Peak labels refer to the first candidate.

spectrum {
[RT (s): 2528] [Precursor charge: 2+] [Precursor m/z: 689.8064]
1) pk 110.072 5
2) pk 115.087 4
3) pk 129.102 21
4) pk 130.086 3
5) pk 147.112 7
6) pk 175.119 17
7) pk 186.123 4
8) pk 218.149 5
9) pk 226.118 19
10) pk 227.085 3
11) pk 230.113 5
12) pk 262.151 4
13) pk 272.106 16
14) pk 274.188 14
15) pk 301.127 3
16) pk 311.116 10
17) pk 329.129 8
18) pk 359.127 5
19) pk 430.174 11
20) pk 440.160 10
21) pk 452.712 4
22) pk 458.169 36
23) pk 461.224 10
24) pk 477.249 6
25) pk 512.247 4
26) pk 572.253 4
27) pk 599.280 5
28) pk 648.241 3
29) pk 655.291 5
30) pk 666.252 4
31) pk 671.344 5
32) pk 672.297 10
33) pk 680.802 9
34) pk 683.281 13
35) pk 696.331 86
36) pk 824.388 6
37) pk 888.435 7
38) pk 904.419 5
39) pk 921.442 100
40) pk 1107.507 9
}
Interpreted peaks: 175.119: y1, 186.123: int(KG), 226.118: int(PQ), 262.151: y2, 272.106: b2, 311.116: b3-H2O, 329.129: b3, 430.174: a4, 440.160: b4-H2O, 452.712: y8-NH3²⁺, 458.169: b4, 461.224: y8²⁺, 512.247: y4, 599.280: y5, 655.291: a6, 666.252: b6-NH3, 680.802: p-H2O²⁺, 683.281: b6, 696.331: y6, 824.388: y7, 904.419: y8-NH3, 921.442: y8, 1107.507: y10
Best hit: C[+39.9949]KGEPQPSSYSR
Confidence: favoured
Close rivals: none in contention
Observed mass: 1377.598 Da

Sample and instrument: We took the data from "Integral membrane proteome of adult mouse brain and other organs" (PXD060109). Species of origin: Mus musculus. Experimental condition: genotype: wild type; material: spleen; extract: integral membrane fraction (carbonate-extracted); time: adult. Cleavage enzyme: trypsin.